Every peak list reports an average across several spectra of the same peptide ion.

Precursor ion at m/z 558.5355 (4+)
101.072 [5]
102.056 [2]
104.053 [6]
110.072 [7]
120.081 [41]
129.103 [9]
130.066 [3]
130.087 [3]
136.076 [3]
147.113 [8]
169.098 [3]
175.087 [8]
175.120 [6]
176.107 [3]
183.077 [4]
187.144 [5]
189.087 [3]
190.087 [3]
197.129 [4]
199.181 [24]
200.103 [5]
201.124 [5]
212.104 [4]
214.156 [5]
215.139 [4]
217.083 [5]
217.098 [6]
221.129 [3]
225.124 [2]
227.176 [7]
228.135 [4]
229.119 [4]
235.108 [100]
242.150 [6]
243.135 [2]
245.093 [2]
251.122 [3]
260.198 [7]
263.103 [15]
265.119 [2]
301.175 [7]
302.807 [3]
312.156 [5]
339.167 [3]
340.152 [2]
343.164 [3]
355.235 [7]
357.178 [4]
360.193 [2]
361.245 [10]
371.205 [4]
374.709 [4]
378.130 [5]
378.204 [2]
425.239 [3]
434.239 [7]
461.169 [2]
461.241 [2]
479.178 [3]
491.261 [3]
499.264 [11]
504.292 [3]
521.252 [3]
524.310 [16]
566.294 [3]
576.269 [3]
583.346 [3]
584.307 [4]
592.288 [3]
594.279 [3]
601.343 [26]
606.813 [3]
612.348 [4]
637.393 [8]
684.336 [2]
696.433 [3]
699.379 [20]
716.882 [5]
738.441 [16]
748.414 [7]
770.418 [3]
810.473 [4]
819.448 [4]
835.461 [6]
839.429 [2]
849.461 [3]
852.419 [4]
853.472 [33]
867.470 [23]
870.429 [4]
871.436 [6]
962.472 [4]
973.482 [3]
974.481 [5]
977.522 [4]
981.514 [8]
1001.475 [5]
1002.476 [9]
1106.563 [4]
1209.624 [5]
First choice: AQAQHFIDTLEGTAFPNSKR [very likely, 90%]
Theoretical neutral mass: 2230.1131 Da; Intensity explained: 18%; Bond coverage: 8 of 19
Identified fragments: 120.081 immonium F | 601.343 y5 | 748.414 y6 | 110.072 immonium H | 301.175 y5(2+) | 175.120 y1 | 200.103 b2 | 101.072 immonium Q | 183.077 b2-NH3 | 819.448 y7 | 374.709 y6(2+) | 977.522 y9 | 1106.563 y10 | 504.292 y4 | 102.056 immonium E | 839.429 y15-H2O(2+)

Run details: The biological source of the sample is Escherichia coli. The peptide ions were fragmented by HCD.